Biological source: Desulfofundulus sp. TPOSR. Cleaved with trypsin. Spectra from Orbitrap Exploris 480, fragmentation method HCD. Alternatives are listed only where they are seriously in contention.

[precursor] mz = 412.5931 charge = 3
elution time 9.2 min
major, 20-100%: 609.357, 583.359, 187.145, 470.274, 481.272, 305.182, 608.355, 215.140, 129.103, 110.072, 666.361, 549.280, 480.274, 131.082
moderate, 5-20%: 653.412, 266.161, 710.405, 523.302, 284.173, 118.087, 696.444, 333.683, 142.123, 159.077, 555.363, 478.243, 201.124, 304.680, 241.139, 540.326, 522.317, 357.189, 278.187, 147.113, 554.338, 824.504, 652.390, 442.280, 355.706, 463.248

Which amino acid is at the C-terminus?
K, that is, lysine.

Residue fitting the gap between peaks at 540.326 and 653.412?
Difference 113.086, in line with leucine or isoleucine (L/I) (residue mass 113.084).

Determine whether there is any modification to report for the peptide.
Modifications to report: none.

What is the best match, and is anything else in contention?
  ARELLLQHKK 95%

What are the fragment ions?
110.072	H immonium
129.103	y1-H2O
147.113	y1
357.189	b3
442.280	a4
470.274	b4
522.317	y4-H2O
523.302	y4-NH3
540.326	y4
555.363	a5
583.359	b5
653.412	y5
696.444	b6
824.504	b7

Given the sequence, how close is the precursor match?
By calculation the m/z is 412.5909, which means an error of +5.2 ppm.

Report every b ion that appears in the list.
b3, b4, b5, b6 and b7.

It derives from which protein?
Cobalt-precorrin 3 C17-methyltransferase (SAMN02745219_00950, A0A1M6DKQ3, Desulfofundulus thermosubterraneus), residues 172 to 181.

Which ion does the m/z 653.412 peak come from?
Ion y5 is the peak at m/z 653.412: the last 5 residues (LQHKK), charge 1+.